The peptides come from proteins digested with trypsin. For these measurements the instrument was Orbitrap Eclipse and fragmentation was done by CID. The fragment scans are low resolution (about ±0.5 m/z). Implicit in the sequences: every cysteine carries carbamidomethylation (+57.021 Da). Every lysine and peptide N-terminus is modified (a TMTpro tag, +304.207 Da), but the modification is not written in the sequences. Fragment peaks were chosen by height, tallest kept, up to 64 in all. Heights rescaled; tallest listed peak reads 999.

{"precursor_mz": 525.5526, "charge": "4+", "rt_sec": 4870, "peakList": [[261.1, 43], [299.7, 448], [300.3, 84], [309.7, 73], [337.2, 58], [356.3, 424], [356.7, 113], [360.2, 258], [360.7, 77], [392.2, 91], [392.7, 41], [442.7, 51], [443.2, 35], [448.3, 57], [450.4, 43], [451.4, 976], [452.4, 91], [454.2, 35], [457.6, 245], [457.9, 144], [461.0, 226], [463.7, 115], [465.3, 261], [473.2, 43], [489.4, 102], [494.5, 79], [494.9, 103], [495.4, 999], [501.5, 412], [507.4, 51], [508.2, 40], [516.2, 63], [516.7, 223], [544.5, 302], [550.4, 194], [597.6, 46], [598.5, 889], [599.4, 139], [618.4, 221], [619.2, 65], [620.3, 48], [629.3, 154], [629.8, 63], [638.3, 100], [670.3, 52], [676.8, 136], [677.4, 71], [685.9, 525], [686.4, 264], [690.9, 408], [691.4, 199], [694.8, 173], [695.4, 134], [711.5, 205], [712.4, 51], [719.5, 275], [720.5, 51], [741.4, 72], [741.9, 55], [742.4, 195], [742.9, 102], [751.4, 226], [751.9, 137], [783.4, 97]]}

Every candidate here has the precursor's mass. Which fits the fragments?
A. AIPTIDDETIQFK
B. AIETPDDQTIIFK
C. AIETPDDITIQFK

Option B. The number of matched b and y ions is 4 for A, 11 for B and 8 for C.

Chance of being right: 0.99
Peaks accounted for: 451.4 y1; 598.5 y2; 685.9 b10-H2O(2+); 299.7 y2(2+); 356.3 y3(2+); 690.9 y9(2+); 719.5 b4; 751.4 b11(2+); 618.4 b3; 711.5 y3; 694.8 b10(2+); 629.3 b9-H2O(2+); 599.4 y2+i; 489.4 b2; 638.3 b9(2+); 452.4 y1+i; 741.4 y10(2+); 619.2 b3+i; 720.5 b4+i; 712.4 y3+i